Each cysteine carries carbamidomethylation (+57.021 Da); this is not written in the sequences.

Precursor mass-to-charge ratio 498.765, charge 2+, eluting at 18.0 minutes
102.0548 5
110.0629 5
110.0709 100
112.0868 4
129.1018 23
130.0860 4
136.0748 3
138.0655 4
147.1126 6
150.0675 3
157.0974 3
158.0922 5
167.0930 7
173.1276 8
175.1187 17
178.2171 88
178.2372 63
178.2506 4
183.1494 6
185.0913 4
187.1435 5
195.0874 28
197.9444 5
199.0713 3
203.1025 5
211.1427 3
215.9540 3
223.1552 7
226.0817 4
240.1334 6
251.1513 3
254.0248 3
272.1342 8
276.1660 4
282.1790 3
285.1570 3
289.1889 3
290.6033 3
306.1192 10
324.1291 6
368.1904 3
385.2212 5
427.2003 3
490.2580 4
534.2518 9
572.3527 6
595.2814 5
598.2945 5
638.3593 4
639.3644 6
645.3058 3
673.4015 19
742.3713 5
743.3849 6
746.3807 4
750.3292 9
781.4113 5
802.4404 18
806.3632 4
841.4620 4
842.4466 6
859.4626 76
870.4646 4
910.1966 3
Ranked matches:
- HGETGLLNR | firm, 99%
Chemical formula: C41H69N15O14
Monoisotopic mass: 995.5148 Da
Share of listed intensity explained: 46%
Cleavages seen: 6 of 8
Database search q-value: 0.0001
Measured neutral mass: 995.515 Da
Annotated peaks:
102.0548 5 immonium E
110.0629 5 ?
110.0709 100 immonium H
112.0868 4 immonium R-NH3
129.1018 23 ?
130.0860 4 ?
136.0748 3 ?
138.0655 4 ?
147.1126 6 ?
150.0675 3 ?
157.0974 3 ?
158.0922 5 y1-NH3
167.0930 7 a2
173.1276 8 ?
175.1187 17 y1
178.2171 88 ?
178.2372 63 ?
178.2506 4 ?
183.1494 6 ?
185.0913 4 ?
187.1435 5 ?
195.0874 28 b2
197.9444 5 ?
199.0713 3 ?
203.1025 5 ?
211.1427 3 ?
215.9540 3 ?
223.1552 7 ?
226.0817 4 ?
240.1334 6 ?
251.1513 3 ?
254.0248 3 ?
272.1342 8 y2-NH3
276.1660 4 ?
282.1790 3 ?
285.1570 3 ?
289.1889 3 ?
290.6033 3 ?
306.1192 10 b3-H2O
324.1291 6 b3
368.1904 3 ?
385.2212 5 y3-NH3
427.2003 3 ?
490.2580 4 ?
534.2518 9 ?
572.3527 6 y5
595.2814 5 b6
598.2945 5 ?
638.3593 4 ?
639.3644 6 ?
645.3058 3 ?
673.4015 19 y6
742.3713 5 ?
743.3849 6 ?
746.3807 4 ?
750.3292 9 ?
781.4113 5 ?
802.4404 18 y7
806.3632 4 ?
841.4620 4 ?
842.4466 6 ?
859.4626 76 y8
870.4646 4 ?
910.1966 3 ?

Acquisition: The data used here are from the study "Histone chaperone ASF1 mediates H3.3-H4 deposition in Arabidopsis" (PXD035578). Taxon: Arabidopsis thaliana. Digestion protease: trypsin. How were the ions fragmented? By HCD.